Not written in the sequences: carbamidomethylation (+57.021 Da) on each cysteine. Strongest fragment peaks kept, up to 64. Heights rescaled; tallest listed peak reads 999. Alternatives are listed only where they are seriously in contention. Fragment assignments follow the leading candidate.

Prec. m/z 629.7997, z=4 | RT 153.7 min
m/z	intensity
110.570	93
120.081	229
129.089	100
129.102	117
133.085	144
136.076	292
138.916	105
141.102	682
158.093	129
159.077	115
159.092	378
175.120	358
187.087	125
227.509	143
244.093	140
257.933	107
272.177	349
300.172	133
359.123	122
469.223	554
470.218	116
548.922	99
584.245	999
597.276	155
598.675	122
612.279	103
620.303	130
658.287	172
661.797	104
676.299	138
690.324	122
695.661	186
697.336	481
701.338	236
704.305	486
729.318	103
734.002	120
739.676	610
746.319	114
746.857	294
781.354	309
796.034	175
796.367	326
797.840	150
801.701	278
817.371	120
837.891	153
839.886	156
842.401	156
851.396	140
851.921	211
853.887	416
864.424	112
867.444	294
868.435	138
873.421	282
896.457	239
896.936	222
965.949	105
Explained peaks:
m/z 175.120: y1
m/z 469.223: y3
m/z 584.245: y4
m/z 697.336: y5
m/z 867.444: y7
m/z 781.354: y14++
m/z 837.891: y15++
m/z 873.421: y16++
m/z 300.172: b2
m/z 658.287: b5
m/z 842.401: b7
m/z 158.093: y1-NH3
m/z 864.424: y16-H2O++
m/z 272.177: a2
m/z 359.123: internal DQD
m/z 136.076: Y immonium
m/z 159.092: W immonium
Proposed sequence: LWDQDIAIAGTGQIEGLLDYMR, carrying a calcium ion in place of two protons (+37.947 Da) at an undetermined site, probability 0.40; alternatively anything else, probability 0.60

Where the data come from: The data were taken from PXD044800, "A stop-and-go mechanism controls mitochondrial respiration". Source organism: Saccharomyces cerevisiae. Conditions of this sample: material: mitochondria. The digest was prepared with trypsin. Acquisition was done on Orbitrap Exploris 480.